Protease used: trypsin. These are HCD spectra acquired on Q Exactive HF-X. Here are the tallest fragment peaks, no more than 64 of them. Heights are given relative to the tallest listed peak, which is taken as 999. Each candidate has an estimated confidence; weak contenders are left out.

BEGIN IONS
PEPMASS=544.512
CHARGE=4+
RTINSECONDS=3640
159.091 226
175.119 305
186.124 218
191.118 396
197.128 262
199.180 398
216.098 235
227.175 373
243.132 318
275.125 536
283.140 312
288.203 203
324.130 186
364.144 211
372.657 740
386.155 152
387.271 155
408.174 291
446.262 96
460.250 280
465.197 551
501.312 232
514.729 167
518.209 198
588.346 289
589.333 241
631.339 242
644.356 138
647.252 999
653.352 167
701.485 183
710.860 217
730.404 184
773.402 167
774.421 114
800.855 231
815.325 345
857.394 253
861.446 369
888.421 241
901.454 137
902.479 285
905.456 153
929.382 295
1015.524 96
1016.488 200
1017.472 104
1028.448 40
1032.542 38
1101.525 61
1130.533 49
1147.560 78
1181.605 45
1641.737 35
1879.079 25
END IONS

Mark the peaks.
[(1032.542, "y9"), (1147.560, "y10"), (275.125, "b2"), (518.209, "b4"), (647.252, "b5"), (324.130, "b5(2+)"), (372.657, "b6(2+)"), (408.174, "b7(2+)"), (929.382, "b8"), (465.197, "b8(2+)"), (1028.448, "b9"), (514.729, "b9(2+)"), (800.855, "b14(2+)"), (857.394, "b15(2+)"), (243.132, "y2-17"), (1015.524, "y9-17"), (1130.533, "y10-17"), (386.155, "b3-18"), (364.144, "b6-17(2+)"), (283.140, "PAN internal")]

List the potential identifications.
{"HHENEPANVDEATRLMAQL": "near certain, 99%"}

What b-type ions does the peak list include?
b2, b4, b5, b6, b7, b8, b9, b14 and b15.

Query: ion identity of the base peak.
You are looking at b5 at m/z 647.252, which corresponds to the first 5 residues (HHENE), charge 1+.

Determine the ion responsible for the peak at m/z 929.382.
The peak at m/z 929.382 is the ion b8, which here means the first 8 residues (HHENEPAN), charge 1+.